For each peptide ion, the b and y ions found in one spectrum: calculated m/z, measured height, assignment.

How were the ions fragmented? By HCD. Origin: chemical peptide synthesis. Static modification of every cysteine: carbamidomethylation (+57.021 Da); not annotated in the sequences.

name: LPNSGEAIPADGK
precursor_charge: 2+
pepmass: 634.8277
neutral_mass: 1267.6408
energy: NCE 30
ions:
  147.113: 0.223  # y1
  204.134: 0.226  # y2
  211.144: 0.101  # b2
  319.161: 0.115  # y3
  325.187: 0.036  # b3
  412.219: 0.043  # b4
  469.241: 0.138  # b5
  487.251: 0.927  # y5
  578.286: 1.000  # y12(2+)
  600.335: 0.130  # y6
  669.320: 0.200  # b7
  671.372: 0.103  # y7
  800.415: 0.047  # y8
  857.436: 0.188  # y9
  944.468: 0.215  # y10
  1058.511: 0.242  # y11
  1155.564: 0.045  # y12

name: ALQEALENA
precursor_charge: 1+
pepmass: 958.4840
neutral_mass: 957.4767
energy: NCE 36
ions:
  185.128: 1.000  # b2
  204.098: 0.199  # y2
  313.187: 0.977  # b3
  333.140: 0.048  # y3
  442.230: 0.944  # b4
  446.225: 0.022  # y4
  513.267: 0.422  # b5
  517.262: 0.011  # y5
  626.351: 0.063  # b6
  755.393: 0.011  # b7

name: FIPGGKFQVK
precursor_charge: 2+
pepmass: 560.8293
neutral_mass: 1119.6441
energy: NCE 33
ions:
  147.113: 0.114  # y1
  246.181: 0.027  # y2
  261.160: 0.049  # b2
  374.240: 0.017  # y3
  382.227: 0.050  # y7(2+)
  430.753: 1.000  # y8(2+)
  521.308: 0.071  # y4
  649.403: 0.016  # y5
  706.425: 0.071  # y6
  763.446: 0.243  # y7
  860.499: 0.461  # y8
  974.546: 0.012  # b9

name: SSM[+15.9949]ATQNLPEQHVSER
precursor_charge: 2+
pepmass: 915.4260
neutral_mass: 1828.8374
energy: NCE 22
ions:
  175.119: 0.065  # y1
  304.162: 0.045  # y2
  391.194: 0.234  # y3
  393.144: 0.062  # b4
  490.262: 0.096  # y4
  494.192: 0.053  # b5
  622.250: 0.061  # b6
  627.321: 0.104  # y5
  719.358: 0.076  # y12(2+)
  736.293: 0.124  # b7
  754.876: 0.068  # y13(2+)
  755.379: 0.109  # y6
  828.394: 0.114  # y14(2+)
  849.377: 0.480  # b8
  884.422: 0.039  # y7
  981.475: 1.000  # y8
  1075.472: 0.030  # b10
  1094.559: 0.146  # y9
  1203.531: 0.042  # b11
  1208.602: 0.136  # y10
  1336.660: 0.082  # y11
  1340.590: 0.038  # b12
  1437.708: 0.046  # y12
  1439.658: 0.157  # b13
  1655.733: 0.055  # b15

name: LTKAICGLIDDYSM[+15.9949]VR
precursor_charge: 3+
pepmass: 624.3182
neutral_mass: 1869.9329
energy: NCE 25
ions:
  175.119: 0.049  # y1
  215.139: 0.047  # b2
  274.187: 0.053  # y2
  336.163: 0.040  # y5(2+)
  372.707: 0.062  # b7(2+)
  414.271: 0.033  # b4
  421.223: 0.055  # y3
  429.249: 0.156  # b8(2+)
  451.190: 0.053  # y7(2+)
  485.791: 0.035  # b9(2+)
  507.732: 0.114  # y8(2+)
  508.255: 0.284  # y4
  527.355: 0.077  # b5
  543.305: 0.038  # b10(2+)
  592.784: 0.009  # y10(2+)
  600.818: 0.036  # b11(2+)
  671.318: 0.247  # y5
  672.800: 0.044  # y11(2+)
  687.386: 0.065  # b6
  744.407: 0.237  # b7
  786.345: 0.315  # y6
  828.908: 0.054  # y14(2+)
  857.491: 0.670  # b8
  879.432: 0.061  # y15(2+)
  901.372: 1.000  # y7
  970.575: 0.088  # b9
  1014.456: 0.244  # y8
  1085.602: 0.010  # b10
  1184.562: 0.010  # y10
  1200.629: 0.040  # b11

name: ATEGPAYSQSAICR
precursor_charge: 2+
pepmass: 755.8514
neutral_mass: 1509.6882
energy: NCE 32
ions:
  173.092: 0.336  # b2
  175.119: 0.104  # y1
  302.135: 0.061  # b3
  335.150: 0.150  # y2
  359.156: 0.054  # b4
  448.234: 0.098  # y3
  519.271: 0.106  # y4
  527.246: 0.030  # b6
  576.777: 0.346  # y10(2+)
  605.288: 0.165  # y11(2+)
  606.303: 0.260  # y5
  669.809: 0.035  # y12(2+)
  690.309: 0.049  # b7
  734.361: 0.249  # y6
  821.393: 1.000  # y7
  984.457: 0.506  # y8
  1055.494: 0.160  # y9
  1152.547: 0.339  # y10
  1209.568: 0.296  # y11
  1338.611: 0.108  # y12

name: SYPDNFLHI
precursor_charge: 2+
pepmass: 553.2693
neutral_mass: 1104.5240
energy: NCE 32
ions:
  132.102: 0.114  # y1
  251.103: 0.153  # b2
  269.161: 0.733  # y2
  382.245: 0.197  # y3
  428.222: 1.000  # y7(2+)
  529.313: 0.079  # y4
  643.356: 0.224  # y5
  758.383: 0.458  # y6
  855.436: 0.791  # y7

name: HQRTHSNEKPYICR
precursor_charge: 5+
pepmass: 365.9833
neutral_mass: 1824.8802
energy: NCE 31
ions:
  175.119: 0.355  # y1
  220.782: 0.065  # b5(3+)
  266.125: 0.060  # b2
  330.670: 0.298  # b5(2+)
  335.150: 1.000  # y2
  354.679: 0.113  # y5(2+)
  374.186: 0.072  # b6(2+)
  405.871: 0.117  # b10(3+)
  431.207: 0.174  # b7(2+)
  448.234: 0.355  # y3
  460.225: 0.078  # b11(3+)
  495.729: 0.298  # b8(2+)
  551.263: 0.082  # b13(3+)
  559.776: 0.167  # b9(2+)
  611.297: 0.140  # y4
  708.350: 0.316  # y5

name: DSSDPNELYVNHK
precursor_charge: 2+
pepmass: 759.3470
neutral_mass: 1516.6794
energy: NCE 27
ions:
  147.113: 0.033  # y1
  203.066: 0.197  # b2
  284.172: 0.069  # y2
  290.098: 0.034  # b3
  398.215: 0.137  # y3
  405.125: 0.127  # b4
  497.283: 0.110  # y4
  502.178: 0.015  # b5
  508.762: 0.011  # y8(2+)
  557.288: 1.000  # y9(2+)
  614.801: 0.128  # y10(2+)
  616.221: 0.016  # b6
  658.318: 0.117  # y11(2+)
  660.346: 0.226  # y5
  701.833: 0.089  # y12(2+)
  745.263: 0.069  # b7
  773.430: 0.157  # y6
  858.348: 0.068  # b8
  902.473: 0.090  # y7
  1016.516: 0.087  # y8
  1021.411: 0.042  # b9
  1113.569: 0.519  # y9
  1120.479: 0.019  # b10
  1228.596: 0.063  # y10
  1315.628: 0.037  # y11
  1371.581: 0.016  # b12

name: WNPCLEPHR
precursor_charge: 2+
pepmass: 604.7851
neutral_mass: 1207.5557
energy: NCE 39
ions:
  175.119: 0.360  # y1
  301.130: 0.081  # b2
  312.178: 0.038  # y2
  406.198: 0.043  # y6(2+)
  409.231: 0.839  # y3
  454.724: 0.126  # y7(2+)
  538.273: 0.196  # y4
  651.357: 0.419  # y5
  811.388: 0.486  # y6
  908.441: 1.000  # y7
  1022.484: 0.063  # y8
  1034.451: 0.010  # b8